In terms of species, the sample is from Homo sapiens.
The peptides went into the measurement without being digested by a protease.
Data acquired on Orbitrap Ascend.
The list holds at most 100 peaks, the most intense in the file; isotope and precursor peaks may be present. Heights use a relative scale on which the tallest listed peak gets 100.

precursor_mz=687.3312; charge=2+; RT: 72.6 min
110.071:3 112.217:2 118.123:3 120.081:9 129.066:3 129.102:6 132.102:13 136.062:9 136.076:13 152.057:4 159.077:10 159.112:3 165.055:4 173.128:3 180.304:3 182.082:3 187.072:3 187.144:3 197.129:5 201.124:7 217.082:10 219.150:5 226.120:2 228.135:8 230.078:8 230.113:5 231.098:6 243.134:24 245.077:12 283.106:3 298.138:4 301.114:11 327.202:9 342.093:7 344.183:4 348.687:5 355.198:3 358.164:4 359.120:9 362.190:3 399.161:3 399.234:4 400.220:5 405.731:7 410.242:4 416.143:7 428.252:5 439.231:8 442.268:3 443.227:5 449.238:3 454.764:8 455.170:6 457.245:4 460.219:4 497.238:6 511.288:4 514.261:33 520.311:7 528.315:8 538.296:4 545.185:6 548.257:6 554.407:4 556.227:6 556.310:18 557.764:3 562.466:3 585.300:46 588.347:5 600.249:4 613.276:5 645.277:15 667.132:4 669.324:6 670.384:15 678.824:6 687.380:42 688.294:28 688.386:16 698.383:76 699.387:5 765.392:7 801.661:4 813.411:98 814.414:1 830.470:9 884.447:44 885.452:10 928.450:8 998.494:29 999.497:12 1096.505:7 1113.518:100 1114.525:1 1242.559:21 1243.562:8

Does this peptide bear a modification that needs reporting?
No, none to report.

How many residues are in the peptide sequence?
Number of residues: 12.

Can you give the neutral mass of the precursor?
That works out to 1372.648 Da: (m/z − 1.00728) × 2.

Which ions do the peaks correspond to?
| m/z | ion |
|---|---|
| 1113.518 | b10 |
| 813.411 | b7 |
| 698.383 | b6 |
| 585.300 | b5 |
| 884.447 | b8 |
| 514.261 | b4 |
| 998.494 | b9 |
| 243.134 | y2-H2O |
| 1242.559 | b11 |
| 670.384 | a6 |
| 132.102 | y1 |
| 999.497 | b9 13C |
| 245.077 | DE internal |
| 301.114 | DAN internal |
| 217.082 | DE-CO internal |
| 159.077 | DA-CO internal |
| 885.452 | b8 13C |
| 359.120 | NDE internal |
| 1243.562 | b11 13C |
| 230.078 | ND internal |
| 416.143 | DAND internal |
| 678.824 | p-NH3++ |
| 548.257 | b10-H2O++ |
| 497.238 | b4-NH3 |
| 699.387 | b6 13C |
| 613.276 | b11-NH3++ |
| 358.164 | y3-H2O |
| 399.234 | b3 |
| 187.072 | DA internal |
| 1114.525 | b10 13C |
| 814.414 | b7 13C |

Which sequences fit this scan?
* RELDALDANDEL, probability 99%

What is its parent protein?
ATP-dependent RNA helicase A (DHX9, Q08211), residues 837 to 848.

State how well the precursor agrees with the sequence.
+0.6 ppm, based on a calculated m/z of 687.3308.

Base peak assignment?
The m/z 1113.518 peak is b10, meaning the first 10 residues (RELDALDAND), charge 1+.

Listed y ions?
y1.